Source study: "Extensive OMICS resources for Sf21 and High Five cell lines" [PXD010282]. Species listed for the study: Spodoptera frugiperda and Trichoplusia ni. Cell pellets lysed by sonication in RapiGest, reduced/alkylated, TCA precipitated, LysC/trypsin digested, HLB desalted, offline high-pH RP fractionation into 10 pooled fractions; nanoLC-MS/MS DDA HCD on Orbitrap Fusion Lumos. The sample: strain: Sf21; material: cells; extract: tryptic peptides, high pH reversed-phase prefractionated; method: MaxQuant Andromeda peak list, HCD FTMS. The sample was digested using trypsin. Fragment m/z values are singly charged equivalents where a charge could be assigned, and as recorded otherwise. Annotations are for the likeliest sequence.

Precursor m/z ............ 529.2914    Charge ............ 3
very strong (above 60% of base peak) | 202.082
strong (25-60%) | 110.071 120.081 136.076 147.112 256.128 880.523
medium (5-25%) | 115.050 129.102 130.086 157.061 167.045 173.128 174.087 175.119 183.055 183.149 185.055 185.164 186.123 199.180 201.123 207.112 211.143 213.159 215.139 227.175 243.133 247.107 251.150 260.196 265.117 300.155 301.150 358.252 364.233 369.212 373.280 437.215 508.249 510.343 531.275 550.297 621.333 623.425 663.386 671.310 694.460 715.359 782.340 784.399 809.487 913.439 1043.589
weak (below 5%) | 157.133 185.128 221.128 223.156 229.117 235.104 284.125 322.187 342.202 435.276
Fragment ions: {"H immonium": 110.071, "y1-H2O": 129.102, "y1-NH3": 130.086, "Y immonium": 136.076, "y1": 147.112, "internal AL-CO": 157.133, "a2": 174.087, "b2-NH3": 185.055, "internal AL": 185.128, "internal VL-CO": 185.164, "internal LI-CO": 199.180, "b2": 202.082, "internal VL": 213.159, "internal LE-CO": 215.139, "internal LH-CO": 223.156, "internal LI": 227.175, "internal LE": 243.133, "internal LH": 251.150, "y2": 260.196, "b3-NH3": 284.125, "internal DAL": 300.155, "b3": 301.150, "internal ALH": 322.187, "internal VLE": 342.202, "internal LHL": 364.233, "y3": 373.280, "internal DALH": 437.215, "y4": 510.343, "y5": 623.425, "y6": 694.460, "y7": 809.487, "y8": 880.523, "y9": 1043.589}
Possible identities: {"SNVLEYADALHLIK": 0.99}
Formula: C72H116N18O22; Calculated mass: 1584.8512 Da; Error: +0.8 ppm; Matched intensity: 64%; Protein match: non-specific serine/threonine protein kinase (LOC118273317, A0A9R0EN28); Precursor neutral mass: 1584.852 Da; Residues whose order the peaks leave open: S1-N2, L4-E5